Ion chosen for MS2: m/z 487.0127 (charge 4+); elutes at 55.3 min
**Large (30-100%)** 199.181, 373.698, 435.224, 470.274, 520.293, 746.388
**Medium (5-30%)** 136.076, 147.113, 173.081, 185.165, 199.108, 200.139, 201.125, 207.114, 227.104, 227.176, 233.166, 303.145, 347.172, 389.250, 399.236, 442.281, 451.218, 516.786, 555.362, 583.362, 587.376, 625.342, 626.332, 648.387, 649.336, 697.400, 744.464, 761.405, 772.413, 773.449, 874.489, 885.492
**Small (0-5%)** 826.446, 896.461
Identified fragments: 470.274: b4+, 772.413: y6+, 583.362: b5+, 147.113: y1+, 399.236: b3+, 442.281: a4+, 625.342: y5+, 697.400: b6+, 885.492: y7+, 555.362: a5+, 516.786: y8++, 826.446: b7+
Interpretation: IREALNESFLFNHLNK
Probability correct: 0.99
PTMs: none | Calculated monoisotopic mass: 1944.0217 Da | Error: -0.0 ppm | Explained intensity: 20% | Bonds covered: 10 of 15 | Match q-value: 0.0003 | Source protein: cAMP-dependent protein kinase regulatory subunit (PF3D7_1223100, Q7KQK0) | Protein positions: 180-195 | Taxon: Plasmodium falciparum | Precursor neutral mass: 1944.022 Da

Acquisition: Biological source: Plasmodium falciparum 3D7. The sample: strain: 3D7. The protease here was trypsin. MS/MS on Q Exactive HF-X, fragmentation by HCD.